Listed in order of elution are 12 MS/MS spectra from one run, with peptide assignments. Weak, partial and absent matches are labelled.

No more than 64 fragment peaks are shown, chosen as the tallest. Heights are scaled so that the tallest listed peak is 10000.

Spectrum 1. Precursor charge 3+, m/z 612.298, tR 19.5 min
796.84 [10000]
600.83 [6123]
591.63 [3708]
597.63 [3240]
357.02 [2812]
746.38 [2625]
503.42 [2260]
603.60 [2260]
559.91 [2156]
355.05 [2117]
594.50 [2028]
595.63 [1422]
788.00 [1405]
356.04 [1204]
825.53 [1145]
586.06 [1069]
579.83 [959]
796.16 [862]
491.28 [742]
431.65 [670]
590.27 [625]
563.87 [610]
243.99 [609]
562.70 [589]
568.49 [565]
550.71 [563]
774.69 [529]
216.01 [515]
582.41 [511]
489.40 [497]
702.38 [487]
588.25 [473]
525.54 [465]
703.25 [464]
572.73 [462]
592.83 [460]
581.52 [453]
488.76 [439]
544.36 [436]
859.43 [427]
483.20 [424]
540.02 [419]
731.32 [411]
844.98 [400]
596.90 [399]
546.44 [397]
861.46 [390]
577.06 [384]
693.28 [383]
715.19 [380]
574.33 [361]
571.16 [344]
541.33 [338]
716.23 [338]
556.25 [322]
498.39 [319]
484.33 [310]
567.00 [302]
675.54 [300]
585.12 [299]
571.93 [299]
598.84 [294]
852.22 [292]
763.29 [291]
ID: [Carbamidomethyl]-GETSGRVDDNEETIKK
Confidence in the match: 45%
Could also be: GE[Carbamidomethyl]TSGRVDDNEETIKK - 15%; GETSGRVD[Carbamidomethyl]DNEETIKK - 5%; none of these - 35%
The site of the modification is ambiguous.
Labelled peaks (best match): 861.46 y7+, 488.76 y8++, 702.38 y12++, 796.84 y14++, 243.99 b2+, 859.43 b8+

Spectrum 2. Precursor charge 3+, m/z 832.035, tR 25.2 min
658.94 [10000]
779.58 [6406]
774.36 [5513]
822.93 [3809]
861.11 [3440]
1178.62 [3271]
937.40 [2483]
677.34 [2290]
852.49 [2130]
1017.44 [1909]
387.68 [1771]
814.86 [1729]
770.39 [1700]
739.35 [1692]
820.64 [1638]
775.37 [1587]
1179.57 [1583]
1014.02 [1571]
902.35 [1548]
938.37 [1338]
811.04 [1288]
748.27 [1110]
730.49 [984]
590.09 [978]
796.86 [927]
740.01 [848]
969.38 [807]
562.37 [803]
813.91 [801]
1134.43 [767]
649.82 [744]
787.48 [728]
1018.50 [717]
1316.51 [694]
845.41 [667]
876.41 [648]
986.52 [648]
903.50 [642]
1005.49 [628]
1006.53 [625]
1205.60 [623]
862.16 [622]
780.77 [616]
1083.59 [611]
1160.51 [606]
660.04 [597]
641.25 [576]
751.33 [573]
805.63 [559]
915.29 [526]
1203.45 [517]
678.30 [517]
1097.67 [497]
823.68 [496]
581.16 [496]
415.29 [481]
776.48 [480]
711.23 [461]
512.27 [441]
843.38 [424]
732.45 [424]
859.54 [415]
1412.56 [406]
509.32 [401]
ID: ATLESPGMDDQAGDTETEALQ[Deamidated]SAR
Confidence in the match: 75%
Could also be: none of these - 25%
Labelled peaks: 876.41 y8+, 1005.49 y9+, 739.35 y14++, 796.86 y15++, 415.29 b4+, 787.48 b8+, 902.35 b9+, 1017.44 b10+, 1160.51 b23++, 730.49 y14-H2O++, 903.50 b9+ isotope, 1018.50 b10+ isotope

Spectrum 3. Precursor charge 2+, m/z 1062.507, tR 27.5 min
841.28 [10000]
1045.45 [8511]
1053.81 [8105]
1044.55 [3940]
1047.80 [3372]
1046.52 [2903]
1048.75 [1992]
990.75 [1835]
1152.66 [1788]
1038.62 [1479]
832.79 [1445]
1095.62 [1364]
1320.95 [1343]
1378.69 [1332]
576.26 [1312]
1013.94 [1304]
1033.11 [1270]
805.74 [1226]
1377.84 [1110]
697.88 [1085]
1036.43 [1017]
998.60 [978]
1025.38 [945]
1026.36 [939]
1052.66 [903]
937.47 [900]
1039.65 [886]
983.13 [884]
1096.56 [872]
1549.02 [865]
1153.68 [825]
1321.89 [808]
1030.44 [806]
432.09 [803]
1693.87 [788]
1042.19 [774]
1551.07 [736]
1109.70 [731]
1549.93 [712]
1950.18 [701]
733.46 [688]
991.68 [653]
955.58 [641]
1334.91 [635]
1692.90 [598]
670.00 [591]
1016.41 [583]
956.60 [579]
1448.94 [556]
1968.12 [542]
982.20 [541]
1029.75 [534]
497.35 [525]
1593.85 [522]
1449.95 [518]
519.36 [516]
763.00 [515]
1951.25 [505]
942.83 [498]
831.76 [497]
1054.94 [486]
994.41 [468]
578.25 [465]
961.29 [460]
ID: GSP[Oxidation]GEAGSAGPAGPP[Oxidation]GLRGSP[Oxidation]GSR
Confidence in the match: 40%
Could also be: none of these - 60%
Labelled peaks: 432.09 y4+, 519.36 y5+, 576.26 y6+, 697.88 y15++, 733.46 y16++, 805.74 y18++, 841.28 y19++, 990.75 y22++, 955.58 b12+, 1109.70 b14+, 1692.90 b20+, 998.60 y10-NH3+, 1095.62 y11-NH3+, 1152.66 y12-NH3+, 497.35 b6-H2O+, 937.47 b12-H2O+, 994.41 b13-H2O+, 1053.81 prec-H2O++, 1096.56 y11-NH3+ isotope, 1153.68 y12-NH3+ isotope

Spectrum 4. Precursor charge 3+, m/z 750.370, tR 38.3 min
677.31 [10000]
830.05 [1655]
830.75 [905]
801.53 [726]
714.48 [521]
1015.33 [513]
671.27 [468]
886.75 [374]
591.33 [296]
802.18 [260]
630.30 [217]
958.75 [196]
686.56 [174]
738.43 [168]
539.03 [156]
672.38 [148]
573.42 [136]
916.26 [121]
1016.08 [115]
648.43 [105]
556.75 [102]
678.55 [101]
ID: GYP[Oxidation]GSIGPTGAAGAP[Oxidation]GPHGSVGPAGK
Confidence in the match: 35%
Could also be: none of these - 65%
Labelled peaks: 801.53 y19++, 830.05 y20++, 886.75 y21++, 1015.33 y24++, 677.31 y24+++, 591.33 b6+, 630.30 b7-H2O+

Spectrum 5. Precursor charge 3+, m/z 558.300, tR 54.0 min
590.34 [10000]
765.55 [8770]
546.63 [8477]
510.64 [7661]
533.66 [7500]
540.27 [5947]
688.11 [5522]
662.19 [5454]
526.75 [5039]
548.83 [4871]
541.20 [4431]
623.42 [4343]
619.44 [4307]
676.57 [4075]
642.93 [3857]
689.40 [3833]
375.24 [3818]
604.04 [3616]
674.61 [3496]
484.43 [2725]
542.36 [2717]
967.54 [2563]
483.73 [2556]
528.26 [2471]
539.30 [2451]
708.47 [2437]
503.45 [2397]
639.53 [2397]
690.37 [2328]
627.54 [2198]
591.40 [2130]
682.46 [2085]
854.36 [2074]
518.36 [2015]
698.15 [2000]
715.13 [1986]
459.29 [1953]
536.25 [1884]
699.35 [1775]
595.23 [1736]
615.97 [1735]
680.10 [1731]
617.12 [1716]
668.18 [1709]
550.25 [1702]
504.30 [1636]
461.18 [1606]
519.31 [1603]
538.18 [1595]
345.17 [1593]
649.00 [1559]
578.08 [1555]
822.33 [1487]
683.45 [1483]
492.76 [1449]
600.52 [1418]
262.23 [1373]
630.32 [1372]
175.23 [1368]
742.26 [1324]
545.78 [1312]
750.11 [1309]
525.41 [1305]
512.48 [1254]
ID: not identified

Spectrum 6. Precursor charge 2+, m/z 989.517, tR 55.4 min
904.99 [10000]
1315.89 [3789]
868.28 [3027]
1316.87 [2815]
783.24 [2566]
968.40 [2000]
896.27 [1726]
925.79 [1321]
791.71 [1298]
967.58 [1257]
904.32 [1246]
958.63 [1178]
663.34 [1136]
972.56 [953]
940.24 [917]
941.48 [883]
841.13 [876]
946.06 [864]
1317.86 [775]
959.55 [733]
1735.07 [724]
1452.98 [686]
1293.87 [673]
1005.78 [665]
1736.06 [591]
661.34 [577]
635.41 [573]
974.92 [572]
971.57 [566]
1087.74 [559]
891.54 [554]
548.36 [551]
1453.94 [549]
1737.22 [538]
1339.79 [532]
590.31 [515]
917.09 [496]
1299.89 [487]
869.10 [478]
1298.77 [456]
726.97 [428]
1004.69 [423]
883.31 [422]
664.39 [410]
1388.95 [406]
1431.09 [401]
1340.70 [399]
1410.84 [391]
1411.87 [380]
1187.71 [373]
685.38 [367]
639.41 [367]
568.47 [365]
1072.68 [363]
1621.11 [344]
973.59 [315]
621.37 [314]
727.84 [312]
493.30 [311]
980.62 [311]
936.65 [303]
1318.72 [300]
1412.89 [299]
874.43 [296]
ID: unidentified

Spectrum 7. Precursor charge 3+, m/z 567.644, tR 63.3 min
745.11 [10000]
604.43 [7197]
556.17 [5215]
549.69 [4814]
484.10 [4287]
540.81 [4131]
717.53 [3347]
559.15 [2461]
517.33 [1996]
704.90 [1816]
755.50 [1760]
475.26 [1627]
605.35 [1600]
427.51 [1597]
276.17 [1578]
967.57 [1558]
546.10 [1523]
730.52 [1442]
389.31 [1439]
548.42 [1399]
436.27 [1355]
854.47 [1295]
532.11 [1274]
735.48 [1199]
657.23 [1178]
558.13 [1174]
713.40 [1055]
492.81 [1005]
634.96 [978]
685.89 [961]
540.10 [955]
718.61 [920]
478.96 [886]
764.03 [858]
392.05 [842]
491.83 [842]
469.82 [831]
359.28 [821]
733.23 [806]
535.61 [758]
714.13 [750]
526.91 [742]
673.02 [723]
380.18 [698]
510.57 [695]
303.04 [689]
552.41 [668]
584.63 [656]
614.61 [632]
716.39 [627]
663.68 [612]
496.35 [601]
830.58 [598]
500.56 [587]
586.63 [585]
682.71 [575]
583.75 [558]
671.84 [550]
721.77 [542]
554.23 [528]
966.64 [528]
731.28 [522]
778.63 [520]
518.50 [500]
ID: QLDEK[Carbamidomethyl]EALISQLTR
Confidence in the match: 30%
Could also be: QLDEKE[Carbamidomethyl]ALISQLTR - 25%; QLDE[Carbamidomethyl]KEALISQLTR - 15%; none of these - 30%
The site of the modification is ambiguous.
Labelled peaks (best match): 276.17 y2+, 389.31 y3+, 517.33 y4+, 604.43 y5+, 717.53 y6+, 359.28 y6++, 830.58 y7+, 673.02 y11++, 730.52 y12++, 436.27 b7++, 492.81 b8++, 549.69 b9++, 657.23 b11++, 713.40 b12++, 764.03 b13++, 854.47 b7-NH3+, 966.64 b8-H2O+, 967.57 b8-NH3+, 518.50 y4+ isotope, 605.35 y5+ isotope, 718.61 y6+ isotope

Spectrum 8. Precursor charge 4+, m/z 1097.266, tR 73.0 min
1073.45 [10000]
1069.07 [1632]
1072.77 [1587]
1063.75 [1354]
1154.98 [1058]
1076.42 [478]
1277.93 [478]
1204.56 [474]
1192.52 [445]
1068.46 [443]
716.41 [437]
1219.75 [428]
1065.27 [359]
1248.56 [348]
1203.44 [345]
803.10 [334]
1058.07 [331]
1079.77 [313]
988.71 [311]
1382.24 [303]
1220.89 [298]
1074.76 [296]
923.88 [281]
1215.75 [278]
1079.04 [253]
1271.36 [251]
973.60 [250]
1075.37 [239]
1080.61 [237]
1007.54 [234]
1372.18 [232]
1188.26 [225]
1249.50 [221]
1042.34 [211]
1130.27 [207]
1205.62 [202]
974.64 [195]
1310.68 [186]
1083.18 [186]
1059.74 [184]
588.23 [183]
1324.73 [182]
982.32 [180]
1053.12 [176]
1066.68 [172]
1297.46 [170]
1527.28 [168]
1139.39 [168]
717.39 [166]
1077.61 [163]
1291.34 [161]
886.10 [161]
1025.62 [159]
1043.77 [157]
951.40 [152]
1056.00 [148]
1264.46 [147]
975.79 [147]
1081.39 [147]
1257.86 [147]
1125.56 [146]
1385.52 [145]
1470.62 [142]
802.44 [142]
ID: none found

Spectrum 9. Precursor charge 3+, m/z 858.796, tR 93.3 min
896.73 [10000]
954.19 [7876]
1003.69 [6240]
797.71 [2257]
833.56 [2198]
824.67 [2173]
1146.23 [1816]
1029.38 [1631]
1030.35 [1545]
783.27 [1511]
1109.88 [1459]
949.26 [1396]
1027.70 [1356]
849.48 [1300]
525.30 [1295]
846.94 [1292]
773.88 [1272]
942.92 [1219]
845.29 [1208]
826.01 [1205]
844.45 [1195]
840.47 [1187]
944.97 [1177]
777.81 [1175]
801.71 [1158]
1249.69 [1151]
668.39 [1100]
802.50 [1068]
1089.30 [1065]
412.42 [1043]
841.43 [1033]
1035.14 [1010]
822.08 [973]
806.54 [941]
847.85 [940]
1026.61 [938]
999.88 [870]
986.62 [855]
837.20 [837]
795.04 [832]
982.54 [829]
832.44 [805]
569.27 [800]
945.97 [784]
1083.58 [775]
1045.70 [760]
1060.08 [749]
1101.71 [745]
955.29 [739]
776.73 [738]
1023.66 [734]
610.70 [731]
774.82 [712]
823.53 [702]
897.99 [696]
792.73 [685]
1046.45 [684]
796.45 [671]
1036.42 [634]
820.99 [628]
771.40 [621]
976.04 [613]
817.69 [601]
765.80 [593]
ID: GLLDGLVN[Deamidated]GSTPMVGIPEPPRLQGR
Confidence in the match: 40%
Could also be: none of these - 60%
Labelled peaks: 823.53 y7+, 412.42 y7++, 525.30 y9++, 773.88 y14++, 824.67 y15++, 896.73 y17++, 954.19 y18++, 1003.69 y19++, 1060.08 y20++, 1146.23 y22++, 569.27 b6+, 668.39 b7+, 783.27 b8+, 840.47 b9+, 806.54 y7-NH3+

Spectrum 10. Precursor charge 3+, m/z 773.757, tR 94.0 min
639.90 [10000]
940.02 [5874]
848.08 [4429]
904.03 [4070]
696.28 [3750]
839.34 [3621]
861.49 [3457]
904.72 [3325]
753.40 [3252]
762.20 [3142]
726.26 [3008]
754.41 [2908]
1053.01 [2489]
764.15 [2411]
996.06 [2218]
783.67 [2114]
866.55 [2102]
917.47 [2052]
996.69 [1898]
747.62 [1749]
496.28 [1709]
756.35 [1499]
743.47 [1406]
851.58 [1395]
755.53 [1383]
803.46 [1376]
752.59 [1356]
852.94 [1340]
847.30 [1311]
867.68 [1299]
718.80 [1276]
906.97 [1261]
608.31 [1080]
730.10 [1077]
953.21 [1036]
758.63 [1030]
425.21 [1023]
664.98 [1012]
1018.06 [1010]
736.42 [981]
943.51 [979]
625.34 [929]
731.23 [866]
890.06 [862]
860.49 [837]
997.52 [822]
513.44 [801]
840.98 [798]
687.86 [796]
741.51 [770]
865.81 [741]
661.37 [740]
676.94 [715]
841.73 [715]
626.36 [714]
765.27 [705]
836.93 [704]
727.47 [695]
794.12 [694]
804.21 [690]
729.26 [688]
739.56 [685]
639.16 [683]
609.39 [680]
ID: QSILAIQN[Deamidated]EVEKVIQSYSIR
Confidence in the match: 65%
Could also be: QSILAIQ[Deamidated]NEVEKVIQSYSIR - 20%; QSILAIQNEVEKVIQ[Deamidated]SYSIR - 10%
The site of the modification is ambiguous.
Labelled peaks (best match): 625.34 y5+, 753.40 y6+, 866.55 y7+, 661.37 y11++, 726.26 y12++, 783.67 y13++, 904.03 y15++, 996.06 y17++, 1053.01 y18++, 513.44 b5+, 425.21 b4-NH3+, 496.28 b5-NH3+, 608.31 y5-NH3+ or b6-H2O+, 736.42 b7-H2O+ or y6-NH3+, 867.68 y7+ isotope

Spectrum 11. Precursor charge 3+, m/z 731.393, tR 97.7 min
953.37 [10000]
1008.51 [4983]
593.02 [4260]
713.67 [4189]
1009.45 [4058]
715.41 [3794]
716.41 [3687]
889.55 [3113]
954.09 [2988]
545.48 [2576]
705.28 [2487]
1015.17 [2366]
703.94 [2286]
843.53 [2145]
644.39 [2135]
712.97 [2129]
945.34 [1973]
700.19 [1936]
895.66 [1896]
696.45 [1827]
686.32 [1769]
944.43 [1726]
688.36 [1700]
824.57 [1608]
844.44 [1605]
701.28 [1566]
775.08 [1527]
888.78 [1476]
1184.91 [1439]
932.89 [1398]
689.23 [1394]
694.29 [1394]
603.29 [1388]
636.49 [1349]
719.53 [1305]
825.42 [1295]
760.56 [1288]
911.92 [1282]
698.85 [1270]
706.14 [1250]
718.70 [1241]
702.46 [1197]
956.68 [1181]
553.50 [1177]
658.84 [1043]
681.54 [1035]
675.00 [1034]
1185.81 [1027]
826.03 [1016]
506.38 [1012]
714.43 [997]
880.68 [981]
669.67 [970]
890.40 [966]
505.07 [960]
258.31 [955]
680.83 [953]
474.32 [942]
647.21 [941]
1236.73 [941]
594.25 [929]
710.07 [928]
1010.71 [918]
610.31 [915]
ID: RVDFETFLPMLQAVAK[Carbamidomethyl]NR
Confidence in the match: 70%
Could also be: none of these - 30%
Labelled peaks: 474.32 y3+, 545.48 y4+, 644.39 y5+, 715.41 y6+, 843.53 y7+, 956.68 y8+, 593.02 y10++, 1008.51 b8+, 505.07 b8++, 553.50 b9++, 1236.73 b10+, 775.08 b13++, 824.57 b14++, 1009.45 b8+ isotope

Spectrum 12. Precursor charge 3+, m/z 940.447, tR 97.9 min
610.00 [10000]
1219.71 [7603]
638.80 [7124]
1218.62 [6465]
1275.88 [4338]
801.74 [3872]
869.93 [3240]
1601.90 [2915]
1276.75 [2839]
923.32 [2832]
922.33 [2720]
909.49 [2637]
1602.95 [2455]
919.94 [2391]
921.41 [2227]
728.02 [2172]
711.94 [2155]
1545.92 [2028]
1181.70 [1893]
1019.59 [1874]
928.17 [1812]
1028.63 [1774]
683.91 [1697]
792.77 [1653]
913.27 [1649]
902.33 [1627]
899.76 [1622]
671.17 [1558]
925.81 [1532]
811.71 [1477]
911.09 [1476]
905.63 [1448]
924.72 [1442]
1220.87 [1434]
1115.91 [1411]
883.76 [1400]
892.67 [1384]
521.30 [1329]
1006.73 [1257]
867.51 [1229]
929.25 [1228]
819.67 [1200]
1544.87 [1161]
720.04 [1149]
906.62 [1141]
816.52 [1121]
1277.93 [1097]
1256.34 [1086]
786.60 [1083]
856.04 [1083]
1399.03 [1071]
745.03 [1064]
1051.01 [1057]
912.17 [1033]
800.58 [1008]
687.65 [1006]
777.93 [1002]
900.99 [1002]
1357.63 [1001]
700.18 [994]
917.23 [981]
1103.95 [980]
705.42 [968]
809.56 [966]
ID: unidentified

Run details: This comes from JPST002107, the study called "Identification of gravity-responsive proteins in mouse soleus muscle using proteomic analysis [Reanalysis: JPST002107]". Species: Mus musculus. Conditions of this sample: strain: C57BL/6J; material: soleus muscle; treatment: hypergravity. enzyme=trypsin. Recorded on LTQ Orbitrap Elite. Fragment masses are of low resolution, good to about 0.5 m/z.